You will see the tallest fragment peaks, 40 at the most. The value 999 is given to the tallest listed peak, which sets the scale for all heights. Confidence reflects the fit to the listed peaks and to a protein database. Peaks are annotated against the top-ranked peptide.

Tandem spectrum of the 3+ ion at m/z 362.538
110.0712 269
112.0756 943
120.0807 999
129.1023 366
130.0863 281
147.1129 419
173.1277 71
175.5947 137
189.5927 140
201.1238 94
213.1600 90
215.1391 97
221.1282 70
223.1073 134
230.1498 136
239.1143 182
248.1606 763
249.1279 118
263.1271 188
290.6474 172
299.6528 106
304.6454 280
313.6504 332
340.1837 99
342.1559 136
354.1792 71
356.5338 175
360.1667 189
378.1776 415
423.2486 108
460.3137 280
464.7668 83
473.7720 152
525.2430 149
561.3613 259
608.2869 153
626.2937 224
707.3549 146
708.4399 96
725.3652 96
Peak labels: 147.1129 y1, 248.1606 y2, 460.3137 y4, 561.3613 y5, 423.2486 y7(2+), 473.7720 y8(2+), 378.1776 b3, 189.5927 b3(2+), 525.2430 b4, 263.1271 b4(2+), 626.2937 b5, 313.6504 b5(2+), 725.3652 b6, 129.1023 y1-H2O, 130.0863 y1-NH3, 230.1498 y2-H2O, 464.7668 y8-H2O(2+), 223.1073 b2-H2O, 360.1667 b3-H2O, 608.2869 b5-H2O, 304.6454 b5-H2O(2+), 707.3549 b6-H2O, 354.1792 b6-H2O(2+), 112.0756 a1, 356.5338 precursor-H2O(3+), 173.1277 internal-TV-CO, 201.1238 internal-TV, 213.1600 internal-VL, 215.1391 internal-LT, 239.1143 internal-TH, 110.0712 imm. H, 120.0807 imm. F
Possible sequences: {"(+42.01)-PTHFTVLTK": "very strong, 99%"}
Modifications: acetylation on the N-terminus; Molecular formula: C51H80N12O14; Calculated monoisotopic mass: 1084.5917 Da; Matched intensity: 90%; Cleavages seen: 8 of 8

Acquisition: Source organism: Homo sapiens. Protein cleavage by trypsin. Fragmentation type: HCD.